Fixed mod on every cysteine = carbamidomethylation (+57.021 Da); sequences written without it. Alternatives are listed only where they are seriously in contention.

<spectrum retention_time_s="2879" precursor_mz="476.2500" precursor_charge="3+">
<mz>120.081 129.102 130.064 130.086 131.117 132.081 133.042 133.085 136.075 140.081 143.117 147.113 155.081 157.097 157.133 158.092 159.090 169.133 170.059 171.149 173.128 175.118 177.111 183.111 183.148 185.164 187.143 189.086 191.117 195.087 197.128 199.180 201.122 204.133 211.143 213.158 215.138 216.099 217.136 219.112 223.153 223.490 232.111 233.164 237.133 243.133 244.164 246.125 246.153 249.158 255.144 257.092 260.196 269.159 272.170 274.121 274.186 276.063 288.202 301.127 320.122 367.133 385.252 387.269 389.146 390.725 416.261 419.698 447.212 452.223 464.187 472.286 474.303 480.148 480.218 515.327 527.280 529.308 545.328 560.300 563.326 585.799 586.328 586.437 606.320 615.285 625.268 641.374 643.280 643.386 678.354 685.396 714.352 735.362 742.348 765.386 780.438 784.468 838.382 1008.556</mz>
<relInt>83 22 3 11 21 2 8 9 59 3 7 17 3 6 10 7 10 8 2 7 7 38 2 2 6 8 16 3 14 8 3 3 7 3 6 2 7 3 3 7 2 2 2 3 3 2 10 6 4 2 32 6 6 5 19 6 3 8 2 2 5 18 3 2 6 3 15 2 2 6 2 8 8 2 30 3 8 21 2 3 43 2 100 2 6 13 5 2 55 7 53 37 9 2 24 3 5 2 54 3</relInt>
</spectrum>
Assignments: 129.102 (internal VG-28), 136.075 (imm Y), 157.097 (internal VG), 158.092 (y1-17), 173.128 (internal SI-28), 175.118 (y1), 183.111 (internal SI-18), 183.148 (internal IP-28), 195.087 (b2), 201.122 (internal SI), 211.143 (internal IP), 255.144 (y2-17), 272.170 (y2), 367.133 (b4), 385.252 (y3), 452.223 (a5), 472.286 (y4), 480.218 (b5), 529.308 (y5), 586.328 (y6), 615.285 (a6), 625.268 (b6-18), 643.280 (b6), 685.396 (y7), 714.352 (a7), 742.348 (b7), 784.468 (y8)
Peptide call: HGGDLYVVGGSIPR (secure)
Calculated mass: 1425.7365 Da
Precursor error: -5.8 ppm
Share of listed intensity explained: 48%
Species: Mus musculus
Precursor neutral mass: 1425.728 Da

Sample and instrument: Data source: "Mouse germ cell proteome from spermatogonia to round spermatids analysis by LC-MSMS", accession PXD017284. Organism: Mus musculus. The sample: material: male germ cells; fraction: fraction 3. Digestion was done with trypsin. Note that the data were acquired on Q Exactive HF with HCD fragmentation.